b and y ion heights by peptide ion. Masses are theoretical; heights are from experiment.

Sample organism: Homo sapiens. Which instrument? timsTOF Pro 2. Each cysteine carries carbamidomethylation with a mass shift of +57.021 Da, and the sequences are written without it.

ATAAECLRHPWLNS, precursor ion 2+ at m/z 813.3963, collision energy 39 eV
mz: 315.166, int: 89.4 b(4)
mz: 333.177, int: 68.2 y(3)
mz: 519.256, int: 83.3 y(4)
mz: 604.240, int: 42.4 b(6)
mz: 616.309, int: 65.1 y(5)
mz: 717.324, int: 51.5 b(7)
mz: 753.368, int: 22.7 y(6)
mz: 873.425, int: 36.4 b(8)
mz: 909.469, int: 15.1 y(7)
mz: 1010.484, int: 100.0 b(9)
mz: 1022.553, int: 77.3 y(8)
mz: 1182.584, int: 63.6 y(9)
mz: 1293.616, int: 31.8 b(11)
mz: 1311.626, int: 22.7 y(10)
mz: 1382.663, int: 68.2 y(11)
mz: 1406.700, int: 53.0 b(12)
mz: 1453.700, int: 42.4 y(12)

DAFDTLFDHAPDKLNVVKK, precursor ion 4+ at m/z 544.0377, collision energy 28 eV
mz: 275.208, int: 60.6 y(2)
mz: 472.300, int: 68.8 y(8)++
mz: 624.875, int: 100.0 y(11)++
mz: 700.472, int: 16.4 y(6)
mz: 755.922, int: 39.4 y(13)++
mz: 810.367, int: 18.0 b(7)
mz: 1111.683, int: 57.4 y(10)

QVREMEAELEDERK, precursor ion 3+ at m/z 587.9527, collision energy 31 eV
mz: 387.184, int: 42.4 b(6)++
mz: 395.209, int: 34.1 y(6)++
mz: 422.703, int: 67.4 b(7)++
mz: 432.257, int: 84.1 y(3)
mz: 459.730, int: 37.1 y(7)++
mz: 487.224, int: 25.8 b(8)++
mz: 495.249, int: 19.7 y(8)++
mz: 513.278, int: 32.6 b(4)
mz: 547.283, int: 100.0 y(4)
mz: 625.290, int: 18.9 y(10)++
mz: 644.318, int: 50.8 b(5)
mz: 676.326, int: 47.7 y(5)
mz: 773.361, int: 32.6 b(6)
mz: 789.410, int: 56.1 y(6)
mz: 817.396, int: 34.1 y(13)++
mz: 844.398, int: 39.4 b(7)
mz: 918.453, int: 29.5 y(7)
mz: 973.441, int: 21.2 b(8)
mz: 989.490, int: 8.3 y(8)
mz: 1086.525, int: 8.3 b(9)
mz: 1215.567, int: 8.3 b(10)
mz: 1330.594, int: 16.7 b(11)
mz: 1378.615, int: 7.6 y(11)

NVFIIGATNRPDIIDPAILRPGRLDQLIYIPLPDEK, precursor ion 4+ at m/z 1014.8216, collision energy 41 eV
mz: 276.155, int: 100.0 y(2)
mz: 361.187, int: 96.5 b(3)
mz: 391.182, int: 24.1 y(3)
mz: 474.271, int: 19.0 b(4)
mz: 488.235, int: 72.4 y(4)
mz: 587.355, int: 19.0 b(5)
mz: 698.372, int: 63.8 y(6)
mz: 1328.746, int: 79.3 y(11)
mz: 1485.338, int: 17.2 b(27)++
mz: 1639.880, int: 17.2 b(15)

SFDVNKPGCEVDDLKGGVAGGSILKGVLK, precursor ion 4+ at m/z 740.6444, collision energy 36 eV
mz: 350.135, int: 100.0 b(3)
mz: 359.265, int: 24.1 y(3)
mz: 385.779, int: 52.6 y(7)++
mz: 416.287, int: 30.2 y(4)
mz: 449.203, int: 10.3 b(4)
mz: 457.805, int: 8.6 y(9)++
mz: 486.316, int: 43.1 y(10)++
mz: 503.227, int: 48.3 b(9)++
mz: 521.835, int: 47.4 y(11)++
mz: 544.382, int: 49.1 y(5)
mz: 567.748, int: 24.1 b(10)++
mz: 571.369, int: 8.6 y(12)++
mz: 599.880, int: 9.5 y(13)++
mz: 628.390, int: 37.1 y(14)++
mz: 657.466, int: 28.4 y(6)
mz: 691.341, int: 11.2 b(6)
mz: 692.438, int: 23.3 y(15)++
mz: 732.309, int: 39.6 b(13)++
mz: 748.980, int: 20.7 y(16)++
mz: 770.550, int: 10.3 y(7)
mz: 857.582, int: 10.3 y(8)
mz: 864.007, int: 54.3 y(18)++
mz: 913.541, int: 37.1 y(19)++
mz: 914.603, int: 19.8 y(9)
mz: 971.625, int: 46.6 y(10)
mz: 978.062, int: 23.3 y(20)++
mz: 994.973, int: 32.8 b(19)++
mz: 1042.662, int: 19.8 y(11)
mz: 1095.510, int: 19.8 b(22)++
mz: 1134.488, int: 10.3 b(10)
mz: 1135.115, int: 11.2 y(23)++
mz: 1199.162, int: 32.8 y(24)++
mz: 1255.773, int: 8.6 y(14)
mz: 1272.642, int: 10.3 b(25)++
mz: 1348.584, int: 8.6 b(12)
mz: 1463.611, int: 25.9 b(13)
mz: 1576.695, int: 8.6 b(14)

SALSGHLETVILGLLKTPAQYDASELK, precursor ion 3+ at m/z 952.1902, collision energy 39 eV
mz: 554.803, int: 100.0 b(11)++
mz: 666.357, int: 12.9 b(7)
mz: 696.398, int: 47.1 b(14)++
mz: 795.400, int: 11.8 b(8)
mz: 867.512, int: 54.1 b(17)++
mz: 873.985, int: 25.9 y(16)++
mz: 930.527, int: 11.8 y(17)++
mz: 995.516, int: 62.4 b(10)
mz: 1108.600, int: 31.8 b(11)
mz: 1292.205, int: 52.9 y(24)++

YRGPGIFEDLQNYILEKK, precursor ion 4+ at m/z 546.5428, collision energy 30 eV
mz: 320.172, int: 13.9 b(2)
mz: 474.246, int: 15.3 b(4)
mz: 531.267, int: 100.0 b(5)
mz: 574.790, int: 45.8 b(10)++
mz: 574.837, int: 50.0 y(9)++
mz: 630.419, int: 84.7 y(5)
mz: 644.352, int: 48.6 b(6)
mz: 793.482, int: 63.9 y(6)
mz: 907.525, int: 33.3 y(7)
mz: 1035.583, int: 30.6 y(8)
mz: 1148.667, int: 27.8 y(9)